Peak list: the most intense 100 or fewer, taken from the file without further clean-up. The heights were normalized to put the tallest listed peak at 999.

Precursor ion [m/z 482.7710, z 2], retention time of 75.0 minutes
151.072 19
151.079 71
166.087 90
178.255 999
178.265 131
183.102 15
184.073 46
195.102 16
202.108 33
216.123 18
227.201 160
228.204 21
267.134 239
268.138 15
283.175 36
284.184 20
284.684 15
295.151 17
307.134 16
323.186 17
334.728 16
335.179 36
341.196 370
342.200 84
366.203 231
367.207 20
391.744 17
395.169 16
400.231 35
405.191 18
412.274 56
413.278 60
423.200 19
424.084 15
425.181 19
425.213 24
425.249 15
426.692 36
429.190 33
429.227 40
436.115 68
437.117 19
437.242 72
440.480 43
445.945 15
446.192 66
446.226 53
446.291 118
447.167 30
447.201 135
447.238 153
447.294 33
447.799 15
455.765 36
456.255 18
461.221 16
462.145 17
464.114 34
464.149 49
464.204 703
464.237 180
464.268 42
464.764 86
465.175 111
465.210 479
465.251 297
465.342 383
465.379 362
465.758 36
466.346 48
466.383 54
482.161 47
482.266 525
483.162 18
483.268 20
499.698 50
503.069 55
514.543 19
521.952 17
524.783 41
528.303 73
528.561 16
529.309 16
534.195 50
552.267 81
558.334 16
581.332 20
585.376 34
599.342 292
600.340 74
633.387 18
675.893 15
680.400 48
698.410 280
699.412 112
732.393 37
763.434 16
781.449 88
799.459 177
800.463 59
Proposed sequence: ITVVDAVTF
Confidence: 99%
Modified residues: none; Formula: C45H73N9O14; Calculated mass: 963.5277 Da; Protein: NBAS subunit of NRZ tethering complex (NBAS, A2RRP1); Neutral mass: 963.527 Da; Stretches of unproven order: I1-V4
Assigned peaks: 599.342 is b(6), 698.410 is b(7), 267.134 is y(2), 366.203 is y(3), 799.459 is b(8), 699.412 is b(7) iso1, 166.087 is y(1), 781.449 is b(8)-H2O, 552.267 is y(5), 600.340 is b(6) iso1, 528.303 is b(5), 437.242 is y(4), 413.278 is b(4), 800.463 is b(8) iso1, 680.400 is b(7)-H2O, 732.393 is y(7)-H2O, 367.207 is y(3) iso1, 581.332 is b(6)-H2O, 529.309 is b(5) iso1, 268.138 is y(2) iso1

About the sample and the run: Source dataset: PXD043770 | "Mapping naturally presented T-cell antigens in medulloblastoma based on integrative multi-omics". The sample was obtained from Homo sapiens. Conditions of this sample: material: brain tumor tissue; clinical group: medulloblastoma; extract: HLA class I immunoprecipitation (W6/32). These are peptides measured without any protease digest. Spectra were acquired by CID fragmentation; the instrument was Orbitrap Fusion Lumos.